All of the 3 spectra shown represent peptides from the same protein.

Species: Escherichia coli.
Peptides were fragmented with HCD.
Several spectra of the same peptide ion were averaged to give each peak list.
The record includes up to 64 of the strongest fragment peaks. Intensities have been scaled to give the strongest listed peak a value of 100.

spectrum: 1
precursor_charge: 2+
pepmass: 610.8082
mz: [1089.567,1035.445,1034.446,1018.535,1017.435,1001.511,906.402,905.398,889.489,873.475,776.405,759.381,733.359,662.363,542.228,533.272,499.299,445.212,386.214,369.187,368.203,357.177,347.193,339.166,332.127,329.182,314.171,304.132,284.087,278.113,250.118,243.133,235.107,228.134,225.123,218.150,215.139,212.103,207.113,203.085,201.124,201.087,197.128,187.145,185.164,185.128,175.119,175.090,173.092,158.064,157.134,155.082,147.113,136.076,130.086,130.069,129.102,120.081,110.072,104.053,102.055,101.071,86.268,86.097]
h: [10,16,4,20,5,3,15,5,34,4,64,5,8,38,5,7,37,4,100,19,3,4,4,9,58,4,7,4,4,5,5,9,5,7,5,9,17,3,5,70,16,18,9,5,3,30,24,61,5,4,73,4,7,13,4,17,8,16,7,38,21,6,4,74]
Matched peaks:
m/z 175.12: y1
m/z 386.21: y3
m/z 499.30: y4
m/z 662.36: y5
m/z 776.41: y6
m/z 889.49: y7
m/z 1018.54: y8
m/z 1089.57: y9
m/z 203.09: b2
m/z 332.13: b3
m/z 445.21: b4
m/z 368.20: y3-H2O
m/z 369.19: y3-NH3
m/z 759.38: y6-NH3
m/z 1001.51: y8-NH3
m/z 542.23: b5-NH3
m/z 175.09: a2
m/z 304.13: a3
m/z 173.09: internal AE-CO
m/z 201.09: internal AE
m/z 212.10: internal PN
m/z 215.14: internal EL-CO
m/z 225.12: internal EL-H2O
m/z 228.13: internal LN
m/z 243.13: internal EL
m/z 250.12: internal NY-CO
m/z 278.11: internal NY
m/z 314.17: internal AEL
m/z 339.17: internal ELN-H2O
m/z 357.18: internal ELN
m/z 86.10: imm(L/I)
m/z 102.06: imm(E)
m/z 104.05: imm(M)
m/z 136.08: imm(Y)
Candidates, best first: {"MAELNYIPNR": "99%"}

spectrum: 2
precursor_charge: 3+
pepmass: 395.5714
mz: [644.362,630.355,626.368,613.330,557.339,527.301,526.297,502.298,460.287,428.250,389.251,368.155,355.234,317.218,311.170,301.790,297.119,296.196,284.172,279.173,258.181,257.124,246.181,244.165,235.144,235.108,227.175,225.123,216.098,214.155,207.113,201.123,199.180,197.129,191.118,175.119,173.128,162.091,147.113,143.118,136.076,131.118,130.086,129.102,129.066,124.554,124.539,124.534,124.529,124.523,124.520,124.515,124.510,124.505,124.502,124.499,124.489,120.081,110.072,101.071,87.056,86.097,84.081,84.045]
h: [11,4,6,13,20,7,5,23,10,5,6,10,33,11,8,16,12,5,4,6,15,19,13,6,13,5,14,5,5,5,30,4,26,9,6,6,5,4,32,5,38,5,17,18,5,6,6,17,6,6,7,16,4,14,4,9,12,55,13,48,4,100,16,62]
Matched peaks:
m/z 147.11: y1
m/z 246.18: y2
m/z 317.22: y3
m/z 502.30: y5
m/z 630.36: y6
m/z 227.18: b2
m/z 355.23: b3
m/z 129.10: y1-H2O
m/z 130.09: y1-NH3
m/z 428.25: y4-NH3
m/z 613.33: y6-NH3
m/z 527.30: y10-H2O++
m/z 199.18: a2
m/z 257.12: internal GQA
m/z 84.05: imm(Q-NH3)
m/z 84.08: imm(K-NH3)
m/z 86.10: imm(L/I)
m/z 101.07: imm(Q)
Candidates, best first: {"LLQLSQGQAVK": "99%"}

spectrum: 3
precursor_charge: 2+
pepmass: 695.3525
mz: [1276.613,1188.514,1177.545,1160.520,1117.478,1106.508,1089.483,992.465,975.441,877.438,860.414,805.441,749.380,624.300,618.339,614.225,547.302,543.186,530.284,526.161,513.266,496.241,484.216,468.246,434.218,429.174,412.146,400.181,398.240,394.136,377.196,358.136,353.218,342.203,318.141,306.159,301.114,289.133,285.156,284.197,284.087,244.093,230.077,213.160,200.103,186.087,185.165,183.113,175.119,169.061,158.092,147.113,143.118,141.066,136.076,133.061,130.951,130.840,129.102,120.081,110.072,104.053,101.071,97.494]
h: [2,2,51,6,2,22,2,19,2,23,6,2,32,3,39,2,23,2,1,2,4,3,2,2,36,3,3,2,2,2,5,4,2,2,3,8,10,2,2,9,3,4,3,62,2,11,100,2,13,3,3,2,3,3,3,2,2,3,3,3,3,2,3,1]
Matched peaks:
m/z 175.12: y1
m/z 306.16: y2
m/z 377.20: y3
m/z 434.22: y4
m/z 547.30: y5
m/z 618.34: y6
m/z 749.38: y7
m/z 877.44: y8
m/z 992.47: y9
m/z 1106.51: y10
m/z 1177.55: y11
m/z 1276.61: y12
m/z 213.16: b2
m/z 284.20: b3
m/z 398.24: b4
m/z 513.27: b5
m/z 158.09: y1-NH3
m/z 289.13: y2-NH3
m/z 860.41: y8-NH3
m/z 975.44: y9-NH3
m/z 1089.48: y10-NH3
m/z 1160.52: y11-NH3
m/z 496.24: b5-NH3
m/z 624.30: b6-NH3
m/z 185.17: a2
m/z 186.09: internal AN
m/z 230.08: internal ND
m/z 244.09: internal DQ
m/z 285.16: internal VAN
m/z 301.11: internal AND
m/z 358.14: internal NDQ
m/z 400.18: internal VAND
m/z 429.17: internal ANDQ
m/z 101.07: imm(Q)
m/z 104.05: imm(M)
Candidates, best first: {"LVANDQMALGAMR": "99%"}

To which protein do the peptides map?
Lactose operon repressor (lacI, P03023).

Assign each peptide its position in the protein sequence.
MAELNYIPNR (42-51), LVANDQMALGAMR (243-255), LLQLSQGQAVK (304-314).

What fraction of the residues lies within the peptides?
9% coverage, from 34 of 360 residues.